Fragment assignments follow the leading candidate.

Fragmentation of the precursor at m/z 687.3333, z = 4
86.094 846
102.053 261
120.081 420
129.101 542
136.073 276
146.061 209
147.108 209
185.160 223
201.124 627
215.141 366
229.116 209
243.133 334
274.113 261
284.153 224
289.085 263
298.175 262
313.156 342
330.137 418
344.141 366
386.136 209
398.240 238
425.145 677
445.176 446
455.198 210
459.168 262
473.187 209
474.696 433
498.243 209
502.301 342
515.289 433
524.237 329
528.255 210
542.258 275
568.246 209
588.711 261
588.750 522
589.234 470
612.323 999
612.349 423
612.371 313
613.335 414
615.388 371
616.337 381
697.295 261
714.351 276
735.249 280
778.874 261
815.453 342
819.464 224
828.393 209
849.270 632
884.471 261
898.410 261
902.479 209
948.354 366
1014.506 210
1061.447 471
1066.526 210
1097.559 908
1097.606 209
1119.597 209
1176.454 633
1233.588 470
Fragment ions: 86.094 -> imm(L/I), 102.053 -> imm(E), 129.101 -> y1-H2O, 146.061 -> a1, 289.085 -> b2, 386.136 -> b3, 502.301 -> y4, 568.246 -> b5-H2O, 615.388 -> y5, 697.295 -> b6-H2O, 815.453 -> y7, 828.393 -> b7, 884.471 -> y8-H2O, 902.479 -> y8, 1233.588 -> y11
Best match: [Acetyl]-MDPLSELQDDLTLDDTSEALNQLK (probable, 90%)
Modified residues: acetylation on the N-terminus
Molecular formula: C115H188N28O47S
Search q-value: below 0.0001
From protein: Rho GTPase-activating protein 1 (ARHGAP1, Q07960)

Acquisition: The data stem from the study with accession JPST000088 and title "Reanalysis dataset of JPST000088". Organism of origin: Homo sapiens. Digestion: trypsin. The instrument used was TripleTOF 5600.